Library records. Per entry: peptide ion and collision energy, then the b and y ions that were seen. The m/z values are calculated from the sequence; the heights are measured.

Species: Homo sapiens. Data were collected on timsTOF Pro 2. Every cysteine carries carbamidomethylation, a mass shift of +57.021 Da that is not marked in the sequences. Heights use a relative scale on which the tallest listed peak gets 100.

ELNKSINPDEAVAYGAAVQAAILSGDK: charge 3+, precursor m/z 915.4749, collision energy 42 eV
262.140	39 y2+
319.161	94 y3+
357.177	39 b3+
387.721	12 y8++
451.751	83 y9++
506.259	100 b9++
519.277	97 y5+
570.780	40 b10++
572.322	61 y12++
606.299	64 b11++
632.361	64 y6+
655.833	66 b12++
682.364	43 y14++
685.388	36 b6+
691.352	77 b13++
703.398	45 y7+
767.417	51 y16++
772.883	66 b14++
774.436	68 y8+
799.431	68 b7+
801.394	63 b15++
836.912	42 b16++
872.431	60 b17++
896.484	45 b8+
902.494	44 y9+
973.497	16 y20++
1001.563	54 y10+
1011.511	38 b9+
1021.513	11 b20++
1030.518	30 y21++
1057.032	45 b21++
1072.600	28 y11+
1140.553	46 b10+
1143.637	23 y12+
1200.658	22 y13+
1211.590	48 b11+
1213.632	26 b24++
1310.659	36 b12+
1363.722	23 y14+
1381.696	71 b13+
1434.759	16 y15+
1544.759	28 b14+

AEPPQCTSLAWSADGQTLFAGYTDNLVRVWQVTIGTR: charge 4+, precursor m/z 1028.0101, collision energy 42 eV
333.188	36 y3+
523.251	44 b5+
547.320	20 y5+
608.352	36 y10++
683.282	26 b6+
714.428	14 y12++
771.449	14 y13++
774.447	33 y7+
784.329	35 b7+
828.963	35 y14++
871.361	30 b8+
879.487	28 y15++
960.526	17 y8+
961.018	48 y16++
984.445	32 b9+
989.529	26 y17++
1025.047	52 y18++
1055.483	43 b10+
1059.595	9 y9+
1098.582	100 y19++
1155.124	30 y20++
1205.647	23 y21++
1241.562	19 b11+
1269.677	27 y22++
1298.188	22 y23++
1355.701	53 y24++
1391.220	16 y25++
1399.631	7 b13+
1434.736	27 y26++
1514.658	12 b14+
1571.679	3 b15+
1699.738	3 b16+

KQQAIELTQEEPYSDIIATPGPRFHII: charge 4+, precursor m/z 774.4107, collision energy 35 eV
456.761	100 b8++
468.774	45 y8++
554.817	41 y10++
569.341	56 b5+
585.312	5 b10++
611.359	47 y11++
649.833	69 b11++
698.383	62 b6+
725.414	46 y13++
768.930	54 y14++
811.467	54 b7+
839.489	24 y7+
850.462	61 y15++
880.921	72 b15++
898.988	74 y16++
912.515	37 b8+
936.541	29 y8+
963.510	39 y17++
1028.031	47 y18++
1037.589	44 y9+
1040.573	47 b9+
1092.060	37 y19++
1108.626	31 y10+
1169.616	39 b10+
1221.710	37 y11+
1298.659	51 b11+

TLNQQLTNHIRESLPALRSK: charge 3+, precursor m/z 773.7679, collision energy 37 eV
329.182	79 b3+
390.246	51 y3+
578.844	71 y10++
585.299	20 b5+
671.420	41 y6+
698.383	68 b6+
760.936	26 y13++
811.460	100 y14++
824.942	69 b14++
868.002	54 y15++
932.032	99 y16++
996.061	68 y17++
1050.533	46 b9+
1053.082	72 y18++

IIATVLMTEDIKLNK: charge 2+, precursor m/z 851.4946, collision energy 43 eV
227.175	7 b2+
261.156	55 y2+
298.213	73 b3+
374.240	65 y3+
399.260	45 b4+
498.329	100 b5+
502.335	47 y4+
611.413	58 b6+
615.419	65 y5+
730.446	68 y6+
742.453	58 b7+
843.501	61 b8+
859.488	6 y7+
960.536	52 y8+
972.543	54 b9+
1087.570	39 b10+
1091.577	73 y9+
1200.654	31 b11+
1204.661	63 y10+
1303.729	38 y11+
1404.777	29 y12+
1441.833	42 b13+
1475.814	39 y13+

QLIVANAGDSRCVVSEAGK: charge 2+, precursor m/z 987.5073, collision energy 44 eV
355.234	88 b3+
404.214	18 y4+
454.302	69 b4+
525.340	100 b5+
882.468	67 b9+
1092.547	27 y10+
1264.595	96 y12+
1520.712	36 y15+

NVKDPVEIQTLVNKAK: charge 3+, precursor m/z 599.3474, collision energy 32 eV
336.724	19 y6++
342.214	12 b3+
346.245	16 y3+
387.248	15 y7++
391.706	23 b7++
448.248	16 b8++
451.277	12 y8++
457.241	23 b4+
460.288	14 y4+
507.819	15 y9++
512.277	15 b9++
554.293	23 b5+
559.356	33 y5+
562.801	16 b10++
572.340	19 y10++
621.874	14 y11++
653.362	25 b6+
670.401	22 y12++
672.440	45 y6+
727.914	24 y13++
773.488	100 y7+
782.404	43 b7+
791.962	9 y14++
825.465	13 b15++
841.496	15 y15++
895.488	23 b8+
901.547	15 y8+
1014.631	8 y9+
1023.547	7 b9+
1124.595	9 b10+
1143.673	9 y10+
1242.742	10 y11+
1339.794	13 y12+

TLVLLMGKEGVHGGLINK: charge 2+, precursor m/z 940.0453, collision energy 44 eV
314.207	40 b3+
374.240	84 y3+
427.292	100 b4+
544.345	66 y5+
601.367	98 y6+
728.438	40 b7+
738.426	60 y7+
856.532	13 b8+
894.516	48 y9+
985.575	86 b9+
1023.558	90 y10+
1141.665	67 b11+
1151.653	83 y11+
1208.675	59 y12+
1339.715	52 y13+
1452.799	93 y14+
1505.851	54 b15+

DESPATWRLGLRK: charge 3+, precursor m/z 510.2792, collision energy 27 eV
245.077	13 b2+
332.109	12 b3+
464.796	19 y7++
500.199	14 b5+
515.319	12 y8++
550.838	23 y9++
586.404	4 y5+
599.364	100 y10++
642.880	42 y11++
691.862	16 b12++
707.402	16 y12++

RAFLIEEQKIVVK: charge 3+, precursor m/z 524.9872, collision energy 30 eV
246.181	12 y2+
293.718	6 y5++
301.195	12 b5++
345.250	19 y3+
357.747	13 y6++
365.716	18 b6++
375.214	12 b3+
422.269	16 y7++
430.237	17 b7++
458.334	19 y4+
486.790	19 y8++
488.298	100 b4+
543.332	19 y9++
558.314	17 b9++
586.429	27 y5+
599.874	11 y10++
601.382	77 b5+
614.856	41 b10++
664.390	37 b11++
673.408	12 y11++
708.927	12 y12++
713.924	12 b12++
714.487	12 y6+
730.425	57 b6+
843.530	2 y7+
859.467	51 b7+
972.572	19 y8+
987.526	23 b8+
1085.656	10 y9+
1115.621	7 b9+
1198.741	10 y10+
1228.705	15 b10+
1327.773	9 b11+

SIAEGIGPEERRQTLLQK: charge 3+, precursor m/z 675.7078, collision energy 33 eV
272.160	40 b3+
275.171	44 y2+
458.225	33 b5+
521.828	85 y8++
586.349	58 y9++
648.339	45 b12++
699.397	45 y11++
727.907	62 y12++
784.449	83 y13++
812.960	55 y14++
877.481	78 y15++
913.000	100 y16++
940.005	41 b17++
969.542	61 y17++
1042.648	6 y8+